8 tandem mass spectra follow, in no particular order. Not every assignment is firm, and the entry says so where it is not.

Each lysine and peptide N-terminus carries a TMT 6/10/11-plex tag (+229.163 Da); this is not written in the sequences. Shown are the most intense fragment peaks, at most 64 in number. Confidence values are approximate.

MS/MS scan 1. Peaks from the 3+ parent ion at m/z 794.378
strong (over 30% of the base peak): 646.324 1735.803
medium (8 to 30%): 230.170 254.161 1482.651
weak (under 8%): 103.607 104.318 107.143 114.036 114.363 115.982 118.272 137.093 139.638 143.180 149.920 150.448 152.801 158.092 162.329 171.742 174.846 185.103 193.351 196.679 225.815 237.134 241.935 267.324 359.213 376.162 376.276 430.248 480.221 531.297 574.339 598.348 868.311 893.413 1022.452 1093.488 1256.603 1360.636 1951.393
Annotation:
- y3, 480.22
- y7, 893.41
- y8, 1022.45
- y9, 1093.49
- y12, 1482.65
- y14, 1735.80
- b1, 359.21
- b2, 430.25
- b3, 531.30
- b4, 646.32
- y1-NH3, 158.09
- y2-NH3, 376.16
- int PR, 254.16
- tag ion, 230.17
First choice: EATDPRPYEAENAVESW[Dioxidation]R
Match probability: 0.90
Molecular formula: C99[13C]4H154N27[15N]O37
Calculated mass: 2380.1134 Da
Neutral mass: 2380.112 Da

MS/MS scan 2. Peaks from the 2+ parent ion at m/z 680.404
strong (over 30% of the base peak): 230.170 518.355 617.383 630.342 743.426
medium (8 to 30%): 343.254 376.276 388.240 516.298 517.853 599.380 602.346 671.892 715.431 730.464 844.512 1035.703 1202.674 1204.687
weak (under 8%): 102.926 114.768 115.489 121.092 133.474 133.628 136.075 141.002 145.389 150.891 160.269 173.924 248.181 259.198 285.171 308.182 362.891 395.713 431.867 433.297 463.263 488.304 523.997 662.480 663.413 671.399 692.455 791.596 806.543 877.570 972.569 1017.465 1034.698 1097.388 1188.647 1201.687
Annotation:
- y1, 376.28
- y2, 433.30
- y4, 617.38
- y5, 730.46
- y6, 844.51
- y7, 972.57
- b2, 388.24
- b3, 516.30
- b4, 630.34
- b5, 743.43
- a1, 259.20
- a3, 488.30
- a4, 602.35
- a5, 715.43
- prec-H2O 2+, 671.40
- prec-NH3 2+, 671.89
- tag ion, 230.17
First choice: GTQNIPSGK
Match probability: 0.99
Molecular formula: C53[13C]8H104N14[15N]2O18
Calculated mass: 1358.7924 Da
Species: Canis lupus
Neutral mass: 1358.793 Da

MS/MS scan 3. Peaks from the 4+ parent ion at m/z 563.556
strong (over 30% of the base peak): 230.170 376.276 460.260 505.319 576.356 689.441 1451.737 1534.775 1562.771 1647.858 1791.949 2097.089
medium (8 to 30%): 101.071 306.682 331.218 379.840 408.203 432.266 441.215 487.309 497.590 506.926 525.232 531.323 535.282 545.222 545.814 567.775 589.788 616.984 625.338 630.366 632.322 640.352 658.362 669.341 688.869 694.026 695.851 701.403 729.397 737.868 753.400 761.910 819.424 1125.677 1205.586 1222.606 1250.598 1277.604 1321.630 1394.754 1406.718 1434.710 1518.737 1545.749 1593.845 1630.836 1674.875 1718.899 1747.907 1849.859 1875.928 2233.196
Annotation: no assignments
First choice: none found
Neutral mass: 2250.195 Da

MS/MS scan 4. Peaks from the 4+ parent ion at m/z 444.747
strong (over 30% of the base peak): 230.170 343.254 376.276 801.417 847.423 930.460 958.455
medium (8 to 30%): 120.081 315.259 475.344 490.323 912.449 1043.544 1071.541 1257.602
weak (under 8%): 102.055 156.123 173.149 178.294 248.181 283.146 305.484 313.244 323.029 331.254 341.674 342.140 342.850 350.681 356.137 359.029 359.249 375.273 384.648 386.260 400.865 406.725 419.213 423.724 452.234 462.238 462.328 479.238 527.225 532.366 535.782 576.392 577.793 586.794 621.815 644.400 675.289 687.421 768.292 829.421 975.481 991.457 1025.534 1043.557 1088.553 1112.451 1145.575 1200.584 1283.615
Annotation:
- y1, 376.28
- y2, 475.34
- y3, 576.39
- b1, 343.25
- b2, 490.32
- b4, 644.40
- b6, 958.46
- b7, 1071.54
- b8, 1200.58
- y1-NH3, 359.25
- y4-H2O, 687.42
- y8-NH3 2+, 586.79
- b9-H2O, 1283.62
- a1, 315.26
- a2, 462.33
- a6, 930.46
- a7, 1043.54
- imm E, 102.06
- imm F, 120.08
- tag ion, 230.17
First choice: LFPGFEIETVK, carrying a calcium ion in place of two protons (+37.947 Da) at an undetermined site
Match probability: 0.90
Species: Canis lupus
Neutral mass: 1774.959 Da

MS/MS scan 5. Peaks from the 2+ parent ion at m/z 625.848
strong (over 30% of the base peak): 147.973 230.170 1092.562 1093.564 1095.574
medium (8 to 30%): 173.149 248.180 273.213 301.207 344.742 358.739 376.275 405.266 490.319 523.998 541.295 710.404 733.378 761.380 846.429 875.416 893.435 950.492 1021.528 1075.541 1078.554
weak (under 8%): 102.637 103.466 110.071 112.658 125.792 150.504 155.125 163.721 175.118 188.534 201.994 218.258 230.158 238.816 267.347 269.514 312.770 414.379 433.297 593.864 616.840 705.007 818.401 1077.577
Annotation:
- y1, 376.28
- y2, 433.30
- y3, 490.32
- y5, 710.40
- y7, 950.49
- b1, 301.21
- b3, 541.30
- b5, 761.38
- b6, 818.40
- b7, 875.42
- y6-NH3, 846.43
- a1, 273.21
- a5, 733.38
- prec-H2O 2+, 616.84
- imm H, 110.07
- tag ion, 230.17
First choice: ASH[Oxidation]GYGGK
Match probability: 0.65
Neutral mass: 1249.681 Da

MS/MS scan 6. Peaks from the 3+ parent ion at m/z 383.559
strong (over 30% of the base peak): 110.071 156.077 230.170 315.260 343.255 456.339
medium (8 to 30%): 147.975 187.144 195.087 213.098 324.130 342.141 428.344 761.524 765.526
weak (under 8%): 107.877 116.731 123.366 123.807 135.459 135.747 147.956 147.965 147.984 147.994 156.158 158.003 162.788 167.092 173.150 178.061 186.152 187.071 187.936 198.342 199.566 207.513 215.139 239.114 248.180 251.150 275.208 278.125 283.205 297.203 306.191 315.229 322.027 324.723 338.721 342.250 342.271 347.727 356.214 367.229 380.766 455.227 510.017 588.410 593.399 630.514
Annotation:
- y1, 156.08
- y2, 213.10
- y3, 342.14
- y4, 455.23
- b1, 343.26
- b2, 456.34
- b3, 593.40
- b3 2+, 297.20
- b4 2+, 347.73
- y2-H2O, 195.09
- y3-H2O, 324.13
- b4-H2O 2+, 338.72
- a1, 315.26
- a2, 428.34
- int EG, 187.07
- int TL-CO, 187.14
- int TL, 215.14
- int HT, 239.11
- int LH, 251.15
- imm H, 110.07
- tag ion, 230.17
First choice: LLHTLEGH
Match probability: 0.99
Molecular formula: C49[13C]4H86N13[15N]O14
Calculated mass: 1147.6552 Da
Species: Canis lupus
Neutral mass: 1147.655 Da

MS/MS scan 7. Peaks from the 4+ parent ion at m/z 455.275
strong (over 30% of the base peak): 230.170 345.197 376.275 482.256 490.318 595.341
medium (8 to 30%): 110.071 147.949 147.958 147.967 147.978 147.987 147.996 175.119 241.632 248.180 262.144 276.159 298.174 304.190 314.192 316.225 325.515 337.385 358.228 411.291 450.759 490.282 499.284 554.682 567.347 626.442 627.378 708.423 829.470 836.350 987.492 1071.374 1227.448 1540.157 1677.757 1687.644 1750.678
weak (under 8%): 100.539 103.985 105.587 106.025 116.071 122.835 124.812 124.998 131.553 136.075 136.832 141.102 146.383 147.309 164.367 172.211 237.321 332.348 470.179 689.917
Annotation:
- y1, 376.28
- y2, 490.32
- y3, 627.38
- y3 2+, 314.19
- y5, 829.47
- y6 2+, 450.76
- y7 2+, 499.28
- b1, 345.20
- b2, 482.26
- b2 2+, 241.63
- b3, 595.34
- b3 2+, 298.17
- b4, 708.42
- y7-H2O 2+, 490.28
- a3, 567.35
- imm H, 110.07
- tag ion, 230.17
First choice: DHLLLPATTHNK
Match probability: 0.90
Molecular formula: C76[13C]8H138N20[15N]2O22
Calculated mass: 1817.0565 Da
Neutral mass: 1817.071 Da

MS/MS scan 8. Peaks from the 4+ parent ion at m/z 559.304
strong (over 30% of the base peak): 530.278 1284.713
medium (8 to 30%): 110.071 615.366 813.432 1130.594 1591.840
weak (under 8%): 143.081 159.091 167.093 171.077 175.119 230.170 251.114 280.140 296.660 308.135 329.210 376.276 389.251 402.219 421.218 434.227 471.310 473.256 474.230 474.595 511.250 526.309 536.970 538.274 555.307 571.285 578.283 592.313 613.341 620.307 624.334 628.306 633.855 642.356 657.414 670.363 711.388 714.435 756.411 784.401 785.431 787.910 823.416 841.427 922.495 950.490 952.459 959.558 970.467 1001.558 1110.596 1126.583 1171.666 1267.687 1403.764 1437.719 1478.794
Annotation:
- y1, 175.12
- y4, 474.23
- y7, 1001.56
- y9, 1171.67
- y10, 1284.71
- y11 2+, 711.39
- y11 3+, 474.60
- y12, 1478.79
- y13, 1591.84
- b2, 402.22
- b3, 473.26
- b4, 530.28
- b6, 756.41
- b7, 813.43
- b8, 950.49
- y10-NH3, 1267.69
- y10-H2O 2+, 633.86
- y11-H2O, 1403.76
- y13-NH3 2+, 787.91
- a7, 785.43
- a8, 922.50
- int P[Oxidation]G-CO, 143.08
- int P[Oxidation]G, 171.08
- int HP[Oxidation], 251.11
- int P[Oxidation]GH, 308.14
- int LP[Oxidation]GH, 421.22
- imm H, 110.07
- tag ion, 230.17
First choice: GDAGLP[Oxidation]GHP[Oxidation]GLKGP[Oxidation]P[Oxidation]GER
Match probability: 0.75
Neutral mass: 2233.187 Da

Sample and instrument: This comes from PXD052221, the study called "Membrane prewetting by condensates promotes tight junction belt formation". Taxon: Canis lupus familiaris. Enzyme used for proteolysis: trypsin. The mass spectrometer was Orbitrap Fusion Lumos.